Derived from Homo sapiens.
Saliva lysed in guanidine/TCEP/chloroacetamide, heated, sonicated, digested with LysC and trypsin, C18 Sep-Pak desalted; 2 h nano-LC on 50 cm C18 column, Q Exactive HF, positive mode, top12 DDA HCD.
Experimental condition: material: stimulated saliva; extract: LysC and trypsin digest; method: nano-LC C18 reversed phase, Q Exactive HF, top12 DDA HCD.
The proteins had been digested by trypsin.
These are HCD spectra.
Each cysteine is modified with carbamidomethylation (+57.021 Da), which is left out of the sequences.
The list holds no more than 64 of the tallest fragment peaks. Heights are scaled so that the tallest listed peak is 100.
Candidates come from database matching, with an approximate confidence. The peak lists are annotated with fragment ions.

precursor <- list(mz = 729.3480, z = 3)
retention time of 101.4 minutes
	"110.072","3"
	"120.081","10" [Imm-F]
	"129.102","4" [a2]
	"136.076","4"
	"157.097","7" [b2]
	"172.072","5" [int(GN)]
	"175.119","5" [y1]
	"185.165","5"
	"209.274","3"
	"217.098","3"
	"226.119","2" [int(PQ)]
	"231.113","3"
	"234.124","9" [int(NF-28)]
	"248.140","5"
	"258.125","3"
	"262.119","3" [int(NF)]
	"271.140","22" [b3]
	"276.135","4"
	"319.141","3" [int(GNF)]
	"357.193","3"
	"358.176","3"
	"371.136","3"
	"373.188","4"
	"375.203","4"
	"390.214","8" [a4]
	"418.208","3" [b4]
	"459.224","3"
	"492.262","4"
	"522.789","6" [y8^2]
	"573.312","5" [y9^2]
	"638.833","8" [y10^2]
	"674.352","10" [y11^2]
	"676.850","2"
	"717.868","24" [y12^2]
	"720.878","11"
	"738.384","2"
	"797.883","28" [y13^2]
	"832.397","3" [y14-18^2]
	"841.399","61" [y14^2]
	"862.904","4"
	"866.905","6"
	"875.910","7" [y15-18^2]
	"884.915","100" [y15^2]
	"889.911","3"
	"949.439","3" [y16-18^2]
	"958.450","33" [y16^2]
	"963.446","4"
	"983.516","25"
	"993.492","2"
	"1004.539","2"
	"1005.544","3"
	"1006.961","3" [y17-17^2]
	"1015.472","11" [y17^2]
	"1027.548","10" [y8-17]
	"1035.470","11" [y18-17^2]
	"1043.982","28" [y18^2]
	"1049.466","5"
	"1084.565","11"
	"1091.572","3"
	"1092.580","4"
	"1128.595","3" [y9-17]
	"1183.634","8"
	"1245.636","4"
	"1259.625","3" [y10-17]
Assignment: VGNFSSCSAMTPQNLNRFR 99%
Molecular formula: C91H144N30O29S2 | Monoisotopic mass: 2185.0157 Da | Intensity explained: 74% | Backbone bonds with an ion: 12 of 18 | Order taken from the database: P12-F18